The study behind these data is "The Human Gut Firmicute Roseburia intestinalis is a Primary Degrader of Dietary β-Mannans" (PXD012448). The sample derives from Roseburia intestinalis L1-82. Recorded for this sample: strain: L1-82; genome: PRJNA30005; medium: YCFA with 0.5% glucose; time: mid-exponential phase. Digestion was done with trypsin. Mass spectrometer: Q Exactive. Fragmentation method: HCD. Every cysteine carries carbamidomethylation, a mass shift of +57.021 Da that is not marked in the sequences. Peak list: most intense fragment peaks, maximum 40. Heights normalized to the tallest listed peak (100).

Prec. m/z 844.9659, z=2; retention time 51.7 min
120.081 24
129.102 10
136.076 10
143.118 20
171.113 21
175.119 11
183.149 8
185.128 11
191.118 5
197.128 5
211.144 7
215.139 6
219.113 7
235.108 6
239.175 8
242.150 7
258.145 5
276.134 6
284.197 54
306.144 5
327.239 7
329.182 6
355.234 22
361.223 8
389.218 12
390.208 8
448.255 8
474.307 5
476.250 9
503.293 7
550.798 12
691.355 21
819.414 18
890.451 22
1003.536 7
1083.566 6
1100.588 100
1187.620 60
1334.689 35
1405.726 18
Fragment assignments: imm F at 120.081; a2 at 143.118; b2 at 171.113; y1 at 175.119; int(PL-CO) at 183.149; int(IA) at 185.128; int(AF-CO) at 191.118; int(LT-H2O) at 197.128; int(PL) at 211.144; int(LT) at 215.139; int(AF) at 219.113; int(FS) at 235.108; b3 at 284.197; int(AFS) at 306.144; a4 at 327.239; int(LTN) at 329.182; b4 at 355.234; y3 at 390.208; y4 at 503.293; y10(2+) at 550.798; y6 at 691.355; y7 at 819.414; y8 at 890.451; y9 at 1003.536; y10-NH3 at 1083.566; y10 at 1100.588; y11 at 1187.620; y12 at 1334.689; y13 at 1405.726
Ranking:
* GIIAFSPLAQGMLTNR, 99%
Modified residues: none
Error: +5.5 ppm
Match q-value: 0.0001
Taxon: Roseburia intestinalis